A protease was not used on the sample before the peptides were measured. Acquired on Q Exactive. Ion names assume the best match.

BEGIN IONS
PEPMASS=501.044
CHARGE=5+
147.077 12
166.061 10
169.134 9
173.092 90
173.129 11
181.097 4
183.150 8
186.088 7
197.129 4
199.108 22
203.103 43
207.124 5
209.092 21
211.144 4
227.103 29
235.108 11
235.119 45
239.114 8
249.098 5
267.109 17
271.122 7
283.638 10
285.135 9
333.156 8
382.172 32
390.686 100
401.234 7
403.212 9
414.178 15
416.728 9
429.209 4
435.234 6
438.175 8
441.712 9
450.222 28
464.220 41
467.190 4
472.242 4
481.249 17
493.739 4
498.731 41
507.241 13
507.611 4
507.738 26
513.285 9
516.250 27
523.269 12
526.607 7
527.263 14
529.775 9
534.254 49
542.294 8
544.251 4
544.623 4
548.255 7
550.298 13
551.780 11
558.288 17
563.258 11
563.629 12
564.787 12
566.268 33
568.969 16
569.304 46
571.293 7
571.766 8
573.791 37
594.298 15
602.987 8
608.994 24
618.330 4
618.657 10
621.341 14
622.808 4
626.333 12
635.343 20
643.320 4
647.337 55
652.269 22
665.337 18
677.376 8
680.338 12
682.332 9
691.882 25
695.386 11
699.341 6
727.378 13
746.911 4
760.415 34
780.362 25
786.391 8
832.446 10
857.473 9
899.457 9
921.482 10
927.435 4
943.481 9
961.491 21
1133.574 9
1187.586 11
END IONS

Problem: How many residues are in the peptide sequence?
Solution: Number of residues: 22.

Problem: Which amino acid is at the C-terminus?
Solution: Glycine (G)

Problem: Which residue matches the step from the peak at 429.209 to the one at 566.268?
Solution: The match is histidine (H): gap 137.059, residue mass 137.059.

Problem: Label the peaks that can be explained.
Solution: 173.092: y2 | 699.341: y6 | 899.457: y8 | 1133.574: y10 | 680.338: y12^2+ | 429.209: b4 | 566.268: b5 | 283.638: b5^2+ | 665.337: b6 | 780.362: b7 | 390.686: b7^2+ | 927.435: b8 | 464.220: b8^2+ | 507.738: b9^2+ | 571.766: b10^2+ | 558.288: y10-H2O^2+ | 622.808: y11-H2O^2+ | 548.255: b5-H2O | 382.172: b7-NH3^2+ | 498.731: b9-H2O^2+ | 414.178: int. FHE | 435.234: int. PHTV | 438.175: int. GQDH | 467.190: int. DHVD | 527.263: int. LFHE | 695.386: int. PHTVLF

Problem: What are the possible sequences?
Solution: KGQDHVDFSQPEPHTVLFHEPG - confident, 99%

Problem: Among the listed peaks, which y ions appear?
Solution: y2, y6, y8, y10 and y12.

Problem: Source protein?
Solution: Semaphorin-7A (Sema7a, Q9QUR8, Mus musculus), residues 59 to 80.

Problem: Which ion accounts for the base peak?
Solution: The ion observed at m/z 390.686 is b7^2+. It represents the first 7 residues (KGQDHVD), charge 2+.